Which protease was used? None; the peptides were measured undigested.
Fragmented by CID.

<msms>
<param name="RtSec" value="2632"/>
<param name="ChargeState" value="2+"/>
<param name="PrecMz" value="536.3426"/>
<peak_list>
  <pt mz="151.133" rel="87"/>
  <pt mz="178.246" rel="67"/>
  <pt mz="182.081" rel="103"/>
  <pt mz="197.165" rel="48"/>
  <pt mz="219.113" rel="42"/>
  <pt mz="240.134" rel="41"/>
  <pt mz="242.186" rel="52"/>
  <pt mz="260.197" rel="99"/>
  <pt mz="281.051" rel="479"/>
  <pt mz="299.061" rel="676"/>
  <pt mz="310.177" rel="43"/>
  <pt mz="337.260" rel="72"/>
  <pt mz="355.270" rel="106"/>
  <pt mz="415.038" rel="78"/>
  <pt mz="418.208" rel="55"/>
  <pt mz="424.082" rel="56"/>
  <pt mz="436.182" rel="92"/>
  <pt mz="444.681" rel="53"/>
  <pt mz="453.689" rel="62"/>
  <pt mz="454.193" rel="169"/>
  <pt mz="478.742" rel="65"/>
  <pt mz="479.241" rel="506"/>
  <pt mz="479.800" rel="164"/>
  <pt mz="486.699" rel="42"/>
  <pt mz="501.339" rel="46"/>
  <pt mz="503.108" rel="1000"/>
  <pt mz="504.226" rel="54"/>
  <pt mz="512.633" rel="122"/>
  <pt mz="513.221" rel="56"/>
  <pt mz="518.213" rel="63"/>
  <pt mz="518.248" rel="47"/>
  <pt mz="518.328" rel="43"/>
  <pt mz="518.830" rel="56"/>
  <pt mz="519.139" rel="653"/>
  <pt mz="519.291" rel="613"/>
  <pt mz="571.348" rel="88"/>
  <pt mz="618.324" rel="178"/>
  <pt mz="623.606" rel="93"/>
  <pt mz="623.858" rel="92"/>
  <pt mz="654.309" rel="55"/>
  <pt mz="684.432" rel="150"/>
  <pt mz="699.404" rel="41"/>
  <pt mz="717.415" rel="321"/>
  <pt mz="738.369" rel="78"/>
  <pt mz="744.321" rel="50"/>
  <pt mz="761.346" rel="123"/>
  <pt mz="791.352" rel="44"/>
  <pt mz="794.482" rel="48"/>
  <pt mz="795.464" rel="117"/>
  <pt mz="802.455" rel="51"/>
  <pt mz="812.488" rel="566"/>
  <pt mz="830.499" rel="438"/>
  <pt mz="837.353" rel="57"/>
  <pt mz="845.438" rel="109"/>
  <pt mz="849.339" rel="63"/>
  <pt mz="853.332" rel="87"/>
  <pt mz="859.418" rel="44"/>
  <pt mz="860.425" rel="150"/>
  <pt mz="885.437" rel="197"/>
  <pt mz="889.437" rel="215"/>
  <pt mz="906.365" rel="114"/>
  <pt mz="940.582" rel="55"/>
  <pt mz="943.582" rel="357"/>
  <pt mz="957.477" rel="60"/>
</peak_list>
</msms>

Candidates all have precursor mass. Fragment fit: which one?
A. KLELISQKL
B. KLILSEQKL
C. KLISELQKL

Best fit: C
Ion matches (b and y): 7 for A, 9 for B and 11 for C.

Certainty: 99%
Peak labels:
mz,ion
242.186,b2
260.197,y2
337.260,b3-H2O
355.270,b3
501.339,y4
571.348,b5
684.432,b6
699.404,y6-H2O
717.415,y6
794.482,b7-H2O
795.464,b7-NH3
812.488,b7
830.499,y7
940.582,b8
943.582,y8
Likely interfering peptide: NAFEVAEKY (2+), giving y1 182.081, y2 310.177, y6 738.369, b7 761.346, y7 885.437, b8 889.437